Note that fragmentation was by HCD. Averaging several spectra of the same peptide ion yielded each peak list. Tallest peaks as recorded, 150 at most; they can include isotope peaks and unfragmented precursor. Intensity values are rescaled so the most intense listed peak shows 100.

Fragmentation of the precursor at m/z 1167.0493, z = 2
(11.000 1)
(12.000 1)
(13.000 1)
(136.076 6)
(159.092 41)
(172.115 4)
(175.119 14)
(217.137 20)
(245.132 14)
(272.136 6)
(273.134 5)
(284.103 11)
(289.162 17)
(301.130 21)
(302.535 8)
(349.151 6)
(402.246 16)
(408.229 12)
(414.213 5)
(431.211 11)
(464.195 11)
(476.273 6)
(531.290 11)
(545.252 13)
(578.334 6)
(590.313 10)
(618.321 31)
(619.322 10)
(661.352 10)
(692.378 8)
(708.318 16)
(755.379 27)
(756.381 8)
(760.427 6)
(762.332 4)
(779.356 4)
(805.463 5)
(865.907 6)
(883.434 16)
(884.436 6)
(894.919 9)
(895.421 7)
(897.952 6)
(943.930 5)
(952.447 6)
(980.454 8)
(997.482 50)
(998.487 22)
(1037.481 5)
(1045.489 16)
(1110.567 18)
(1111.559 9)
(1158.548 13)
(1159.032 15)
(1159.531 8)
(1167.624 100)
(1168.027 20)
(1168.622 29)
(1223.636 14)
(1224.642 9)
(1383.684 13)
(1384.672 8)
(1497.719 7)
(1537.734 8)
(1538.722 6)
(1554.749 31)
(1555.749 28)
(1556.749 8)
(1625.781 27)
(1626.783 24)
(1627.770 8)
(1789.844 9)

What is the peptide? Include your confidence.
MIWNYAGNC(+57.02)LINQHSEINR - 99%

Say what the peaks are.
997.482 y8, 159.092 W immonium, 618.321 y5, 1554.749 y13, 1555.749 y13 iso1, 755.379 y6, 1625.781 y14, 1626.783 y14 iso1, 998.487 y8 iso1, 301.130 internal WN, 217.137 a2, 1110.567 y9, 289.162 y2, 402.246 y3, 708.318 b5, 883.434 y7, 1159.032 precursor-NH3++ iso1, 1223.636 y10, 175.119 y1, 245.132 b2, 545.252 b4, 1383.684 y11, 1158.548 precursor-NH3++, 531.290 y4, 431.211 b3, 464.195 internal WNY, 619.322 y5 iso1, 1111.559 y9 iso1, 894.919 y15++, 1224.642 y10 iso1, 1537.734 y13-NH3, 980.454 y8-NH3, 756.381 y6 iso1, 1159.531 precursor-NH3++ iso2, 1627.770 y14 iso2, 1384.672 y11 iso1, 1556.749 y13 iso2, 895.421 y15++ iso1, 1497.719 y12, 272.136 y2-NH3, 884.436 y7 iso1, 136.076 Y immonium, 1538.722 y13-NH3 iso1, 349.151 internal NYA, 414.213 internal IWN, 273.134 internal WN-CO, 762.332 b6-NH3, 779.356 b6

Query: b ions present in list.
b2, b3, b4, b5 and b6.

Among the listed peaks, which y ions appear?
y1, y2, y3, y4, y5, y6, y7, y8, y9, y10, y11, y12, y13, y14 and y15.

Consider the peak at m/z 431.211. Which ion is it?
You are looking at b3 at m/z 431.211, which corresponds to the first 3 residues (MIW), charge 1+.

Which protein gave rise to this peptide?
Dimethyl sulfoxide reductase DmsA (dmsA, P18775), residues 477 to 495.